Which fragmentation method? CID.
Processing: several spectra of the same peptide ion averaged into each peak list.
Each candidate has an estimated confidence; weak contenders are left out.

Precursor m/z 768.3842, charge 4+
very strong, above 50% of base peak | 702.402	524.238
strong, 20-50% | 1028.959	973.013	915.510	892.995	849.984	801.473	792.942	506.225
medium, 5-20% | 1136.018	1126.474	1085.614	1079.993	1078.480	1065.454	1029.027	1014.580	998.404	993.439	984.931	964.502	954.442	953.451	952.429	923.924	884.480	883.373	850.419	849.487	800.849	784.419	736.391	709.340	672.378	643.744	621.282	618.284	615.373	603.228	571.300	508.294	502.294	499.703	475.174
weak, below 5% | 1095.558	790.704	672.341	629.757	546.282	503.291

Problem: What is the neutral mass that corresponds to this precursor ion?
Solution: That works out to 3069.508 Da: (m/z − 1.00728) × 4.

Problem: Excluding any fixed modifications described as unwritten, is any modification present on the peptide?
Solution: Yes, list carbamidomethylation on C11.

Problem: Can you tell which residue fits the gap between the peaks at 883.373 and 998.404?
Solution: The residue matching the gap of 115.031 is aspartate (D), residue mass 115.027.

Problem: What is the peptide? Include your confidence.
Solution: EHASVPFDDQC(cam)SILEKEAVNVSLQNLK
Posterior probability: 99%

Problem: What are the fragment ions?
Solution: y6+ at 702.40, b5+ at 524.24, y8+ at 915.51, b5-H2O+ at 506.23, y17++ at 973.01, y7+ at 801.47, y14++ at 792.94, b18++ at 1028.96, y16++ at 893.00, internal PFDD at 475.17, y4+ at 502.29, y5+ at 615.37, b9+ at 998.40, b8+ at 883.37, y14-NH3++ at 784.42, internal PFDDQ at 603.23, b6+ at 621.28, b17++ at 993.44, y13++ at 736.39, y9+ at 1014.58, b19++ at 1078.48, b10+ at 1126.47, y15++ at 849.49, y17-NH3++ at 964.50, y16-NH3++ at 884.48, b9++ at 499.70, y10+ at 1085.61, b17-NH3++ at 984.93, b11++ at 643.74, y4+ iso1 at 503.29

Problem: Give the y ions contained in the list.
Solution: y4, y5, y6, y7, y8, y9, y10, y13, y14, y15, y16 and y17.

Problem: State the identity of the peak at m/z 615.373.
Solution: The peak at m/z 615.373 belongs to y5+, i.e. the last 5 residues (LQNLK), charge 1+.

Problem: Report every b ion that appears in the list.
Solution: b5, b6, b8, b9, b10, b11, b17, b18 and b19.